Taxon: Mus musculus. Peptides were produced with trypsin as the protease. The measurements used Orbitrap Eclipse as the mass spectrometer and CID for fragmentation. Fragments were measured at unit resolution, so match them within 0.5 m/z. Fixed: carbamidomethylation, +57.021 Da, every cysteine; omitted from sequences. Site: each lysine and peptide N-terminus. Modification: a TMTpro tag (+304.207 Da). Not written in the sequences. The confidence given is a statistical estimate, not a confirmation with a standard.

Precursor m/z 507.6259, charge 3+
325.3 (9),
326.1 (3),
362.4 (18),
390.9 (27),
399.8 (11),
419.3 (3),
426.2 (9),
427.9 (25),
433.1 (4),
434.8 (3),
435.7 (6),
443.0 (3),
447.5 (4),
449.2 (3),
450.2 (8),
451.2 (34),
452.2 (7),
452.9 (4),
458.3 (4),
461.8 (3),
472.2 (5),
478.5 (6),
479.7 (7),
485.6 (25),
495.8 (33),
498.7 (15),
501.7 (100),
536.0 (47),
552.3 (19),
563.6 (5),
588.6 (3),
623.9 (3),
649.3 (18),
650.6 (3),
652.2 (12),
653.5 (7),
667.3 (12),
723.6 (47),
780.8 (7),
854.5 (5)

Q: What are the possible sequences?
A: SFIAMDTK
Estimated confidence: confident, 99%

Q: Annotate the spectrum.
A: 362.4 (b4²⁺), 390.9 (y4-H2O²⁺), 399.8 (y4²⁺), 426.2 (y5-H2O²⁺), 427.9 (b5²⁺), 451.2 (y1), 452.2 (y1 isotope), 485.6 (b6²⁺), 501.7 (parent-H2O³⁺), 536.0 (b7²⁺), 552.3 (y2), 649.3 (y3-H2O), 652.2 (b3), 667.3 (y3), 854.5 (b5)

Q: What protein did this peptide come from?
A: von Willebrand factor A domain-containing protein 8 (Vwa8, Q8CC88), residues 1880 to 1887.